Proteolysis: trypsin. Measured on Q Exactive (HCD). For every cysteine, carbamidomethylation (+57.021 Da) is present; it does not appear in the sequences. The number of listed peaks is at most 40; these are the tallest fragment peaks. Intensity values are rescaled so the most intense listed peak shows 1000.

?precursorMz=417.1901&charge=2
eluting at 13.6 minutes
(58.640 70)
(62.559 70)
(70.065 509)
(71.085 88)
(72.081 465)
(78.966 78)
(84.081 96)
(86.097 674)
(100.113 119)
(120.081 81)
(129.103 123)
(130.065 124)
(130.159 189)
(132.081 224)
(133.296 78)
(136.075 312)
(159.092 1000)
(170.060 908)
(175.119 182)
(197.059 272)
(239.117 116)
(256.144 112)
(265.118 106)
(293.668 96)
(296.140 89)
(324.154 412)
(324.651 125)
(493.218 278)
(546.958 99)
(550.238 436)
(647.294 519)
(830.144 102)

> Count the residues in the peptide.
Residues: 7.

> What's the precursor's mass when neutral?
832.366 Da, i.e. (m/z − 1.00728) × 2.

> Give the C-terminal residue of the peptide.
R (arginine).

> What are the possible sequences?
- WPGCTGR (0.98)

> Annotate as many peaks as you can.
mz,ion
70.065,immonium P
159.092,immonium W
175.119,y1
256.144,a2
324.154,y6++
493.218,y4
550.238,y5
647.294,y6

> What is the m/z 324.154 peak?
m/z 324.154 is labelled y6++, which refers to the last 6 residues (PGCTGR), charge 2+.

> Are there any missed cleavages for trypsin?
No, none.

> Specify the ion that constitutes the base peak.
The peak at m/z 159.092 is assigned to immonium W, which represents the immonium ion of tryptophan.